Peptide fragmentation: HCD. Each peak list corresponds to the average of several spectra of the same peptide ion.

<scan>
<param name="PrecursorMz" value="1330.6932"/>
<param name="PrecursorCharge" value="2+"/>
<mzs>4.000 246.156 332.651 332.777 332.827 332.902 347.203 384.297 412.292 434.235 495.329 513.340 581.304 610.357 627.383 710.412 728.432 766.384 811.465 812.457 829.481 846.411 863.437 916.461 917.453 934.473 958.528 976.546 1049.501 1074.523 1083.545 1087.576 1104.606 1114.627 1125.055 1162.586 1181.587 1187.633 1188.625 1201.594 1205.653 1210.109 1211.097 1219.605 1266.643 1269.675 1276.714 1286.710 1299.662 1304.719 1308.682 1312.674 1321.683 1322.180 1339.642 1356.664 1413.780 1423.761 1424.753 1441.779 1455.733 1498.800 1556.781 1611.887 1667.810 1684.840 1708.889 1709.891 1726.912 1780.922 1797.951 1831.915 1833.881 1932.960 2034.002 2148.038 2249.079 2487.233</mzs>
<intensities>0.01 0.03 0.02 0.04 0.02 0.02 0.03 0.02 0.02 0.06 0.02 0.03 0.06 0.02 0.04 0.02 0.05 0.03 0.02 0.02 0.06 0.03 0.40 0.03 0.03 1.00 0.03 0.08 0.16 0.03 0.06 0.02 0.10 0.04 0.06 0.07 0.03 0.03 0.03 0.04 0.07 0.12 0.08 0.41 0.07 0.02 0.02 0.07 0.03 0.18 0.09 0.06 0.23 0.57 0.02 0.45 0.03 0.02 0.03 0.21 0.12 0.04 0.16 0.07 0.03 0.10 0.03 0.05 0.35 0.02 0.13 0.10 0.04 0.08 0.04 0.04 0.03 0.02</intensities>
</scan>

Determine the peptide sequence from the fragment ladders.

From precursor m/z 1330.6932 and charge 2+, the neutral mass comes to 2659.372 Da.

y series, C-terminal end first, starting from the mass of water plus a proton (19.018):
y2 246.156: +227.138 = a gap, perhaps A + R, or L/I + N, or Q + V
y3 347.203: +101.047 = T
y4 434.235: +87.032 = S
y5 581.304: +147.069 = F
y7 766.384: +185.080 = a gap, perhaps A + N, or G + Q
y8 863.437: +97.053 = P
y9 934.473: +71.036 = A
y10 1049.501: +115.028 = D
y11 1162.586: +113.085 = L/I
y12 1219.605: +57.019 = G
y13 1356.664: +137.059 = H
y14 1455.733: +99.069 = V
y15 1556.781: +101.048 = T
y16 1684.840: +128.059 = Q
y17 1831.915: +147.075 = F
y18 1932.960: +101.045 = T
y19 2034.002: +101.042 = T
y20 2148.038: +114.036 = N
y21 2249.079: +101.041 = T
Remaining mass between the last y ion and MH+: 411.30 = unidentified residues

Reading from the N-terminal end, the b series starts at a proton (1.007):
b? 412.292: +411.285 = unidentified residues
b? 513.340: +101.048 = T
b? 627.383: +114.043 = N
b? 728.432: +101.049 = T
b? 829.481: +101.049 = T
b? 976.546: +147.065 = F
b? 1104.606: +128.060 = Q
b? 1205.653: +101.047 = T
b? 1304.719: +99.066 = V
b? 1441.779: +137.060 = H
b? 1498.800: +57.021 = G
b? 1611.887: +113.087 = L/I
b? 1726.912: +115.025 = D
b? 1797.951: +71.039 = A

Sequence with mass gaps: [gap 411.285]TNTTFQTVHGLDAP[gap 185.080]FST[gap 227.138]. I and L are not distinguished.

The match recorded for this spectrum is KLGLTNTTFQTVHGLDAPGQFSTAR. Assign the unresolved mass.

411.285: KLGL, 411.285 by calculation
185.080: GQ, 185.080 by calculation
227.138: AR, 227.138 by calculation
Total: 2659.372 Da calculated, 2659.372 Da from the precursor.

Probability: 0.99
Peak annotations: {"y2 +AR": 246.156, "y3 +T": 347.203, "y4 +S": 434.235, "y5 +F": 581.304, "y7 +GQ": 766.384, "y8 +P": 863.437, "y9 +A": 934.473, "y10 +D": 1049.501, "y11 +L": 1162.586, "y12 +G": 1219.605, "y13 +H": 1356.664, "y14 +V": 1455.733, "y15 +T": 1556.781, "y16 +Q": 1684.840, "y17 +F": 1831.915, "y17^2+": 916.461, "y18 +T": 1932.960, "y19 +T": 2034.002, "y20 +N": 2148.038, "y20^2+": 1074.523, "y21 +T": 2249.079, "y21^2+": 1125.055, "y22^2+ +L": 1181.587, "y23^2+ +G": 1210.109, "y24^2+ +L": 1266.643, "b4": 412.292, "b5 +T": 513.340, "b6 +N": 627.383, "b7 +T": 728.432, "b8 +T": 829.481, "b9 +F": 976.546, "b10 +Q": 1104.606, "b11 +T": 1205.653, "b12 +V": 1304.719, "b13 +H": 1441.779, "b14 +G": 1498.800, "b15 +L": 1611.887, "b16 +D": 1726.912, "b17 +A": 1797.951, "y8-17": 846.411, "y9-17": 917.453, "y12-18": 1201.594, "y13-17": 1339.642, "y16-17": 1667.810, "b5-18": 495.329, "b6-17": 610.357, "b8-18": 811.465, "b8-17": 812.457, "b9-18": 958.528, "b10-17": 1087.576, "b11-18": 1187.633, "b11-17": 1188.625, "b12-18": 1286.710, "b13-18": 1423.761, "b13-17": 1424.753, "b16-18": 1708.889, "b16-17": 1709.891, "b17-17": 1780.922, "a4": 384.297, "a12": 1276.714, "a13": 1413.780, "p-18^2+": 1321.683, "p-17^2+": 1322.180}